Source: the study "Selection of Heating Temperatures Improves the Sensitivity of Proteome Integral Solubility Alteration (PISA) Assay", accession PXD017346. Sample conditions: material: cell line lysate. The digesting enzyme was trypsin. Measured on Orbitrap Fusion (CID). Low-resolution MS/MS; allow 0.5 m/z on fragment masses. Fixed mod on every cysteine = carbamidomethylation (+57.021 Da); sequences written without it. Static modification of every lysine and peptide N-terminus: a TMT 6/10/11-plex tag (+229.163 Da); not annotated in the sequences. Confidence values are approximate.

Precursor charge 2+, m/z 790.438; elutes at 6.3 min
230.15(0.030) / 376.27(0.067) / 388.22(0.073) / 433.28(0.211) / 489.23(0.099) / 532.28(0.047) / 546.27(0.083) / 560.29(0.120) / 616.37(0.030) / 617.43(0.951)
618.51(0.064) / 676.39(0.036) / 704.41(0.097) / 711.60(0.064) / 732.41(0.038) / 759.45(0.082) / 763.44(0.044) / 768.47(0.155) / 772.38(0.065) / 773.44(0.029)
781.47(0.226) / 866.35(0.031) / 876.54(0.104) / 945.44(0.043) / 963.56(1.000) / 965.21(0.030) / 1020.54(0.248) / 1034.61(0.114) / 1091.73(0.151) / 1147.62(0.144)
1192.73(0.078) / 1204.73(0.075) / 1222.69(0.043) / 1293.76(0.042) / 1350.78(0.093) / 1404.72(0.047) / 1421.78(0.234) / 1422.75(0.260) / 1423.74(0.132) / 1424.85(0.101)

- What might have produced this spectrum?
  GTTAGSSGDALGK, probability 0.99

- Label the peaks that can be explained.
  963.56,y_8
617.43,y_4
1020.54,y_9
781.47,precursor-H2O++
433.28,y_2
1091.73,y_10
1147.62,b_11
560.29,b_4
1034.61,b_10
876.54,y_7
489.23,b_3
704.41,b_6
546.27,y_3 or y_10++
1192.73,y_11
1204.73,b_12
388.22,b_2
376.27,y_1
772.38,y_6-NH3
618.51,y_4 isotope
532.28,a_4
763.44,a_7
945.44,b_9-H2O
1293.76,y_12
732.41,y_5
676.39,a_6